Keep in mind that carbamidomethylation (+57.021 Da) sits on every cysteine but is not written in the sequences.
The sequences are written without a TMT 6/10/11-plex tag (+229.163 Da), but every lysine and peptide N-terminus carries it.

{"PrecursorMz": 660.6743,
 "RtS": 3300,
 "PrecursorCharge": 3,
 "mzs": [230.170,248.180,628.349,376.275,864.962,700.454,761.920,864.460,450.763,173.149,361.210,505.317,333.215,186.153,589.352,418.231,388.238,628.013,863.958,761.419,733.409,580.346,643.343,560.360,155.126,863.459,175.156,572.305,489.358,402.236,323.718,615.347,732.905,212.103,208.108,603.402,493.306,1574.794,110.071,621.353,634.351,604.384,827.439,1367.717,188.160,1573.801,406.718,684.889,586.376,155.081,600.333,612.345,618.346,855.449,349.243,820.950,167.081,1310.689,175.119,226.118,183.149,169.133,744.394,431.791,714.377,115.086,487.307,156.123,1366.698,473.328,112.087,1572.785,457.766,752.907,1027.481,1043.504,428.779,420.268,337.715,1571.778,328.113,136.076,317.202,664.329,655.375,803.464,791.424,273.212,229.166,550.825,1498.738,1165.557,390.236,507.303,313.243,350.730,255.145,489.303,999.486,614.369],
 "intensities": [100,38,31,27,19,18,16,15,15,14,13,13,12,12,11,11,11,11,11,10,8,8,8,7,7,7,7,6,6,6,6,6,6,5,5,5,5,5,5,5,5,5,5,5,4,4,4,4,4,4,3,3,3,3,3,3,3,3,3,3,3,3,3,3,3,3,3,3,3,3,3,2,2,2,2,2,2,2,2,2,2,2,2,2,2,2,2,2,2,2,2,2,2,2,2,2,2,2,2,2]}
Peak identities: 376.275 -> y1, 489.358 -> y2, 603.402 -> y3, 700.454 -> y4, 350.730 -> y4++, 428.779 -> y5++, 493.306 -> y6++, 361.210 -> b1, 418.231 -> b2, 572.305 -> b4, 643.343 -> b5, 714.377 -> b6, 586.376 -> y3-NH3, 420.268 -> y5-NH3++, 732.905 -> y13-H3PO4++, 761.419 -> y14-H3PO4++, 333.215 -> a1, 390.236 -> a2, 615.347 -> a5, 628.013 -> precursor-H3PO4+++, 212.103 -> internal GPG, 226.118 -> internal PGA, 112.087 -> immonium R-NH3, 230.170 -> whole tag, 733.409 -> y13-H3PO4++ M+1, 761.920 -> y14-H3PO4++ M+1
Best match: MGPGAAS(+79.97)GGERPNLK
Posterior probability: 0.99
Chemical formula: C75[13C]8H141N22[15N]2O27PS
Bonds covered: 11 of 14
Neutral mass: 1979.001 Da
Order taken from the database: P3-G4, S7-G9

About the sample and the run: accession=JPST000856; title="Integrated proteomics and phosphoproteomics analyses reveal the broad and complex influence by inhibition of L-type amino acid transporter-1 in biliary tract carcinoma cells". Taxon: Homo sapiens. Experimental condition: strain: HuCCT1; material: biliary tract cancer cells; extract: IMAC phosphopeptide enrichment. The enzyme used for digestion was trypsin. For these measurements the instrument was Q Exactive.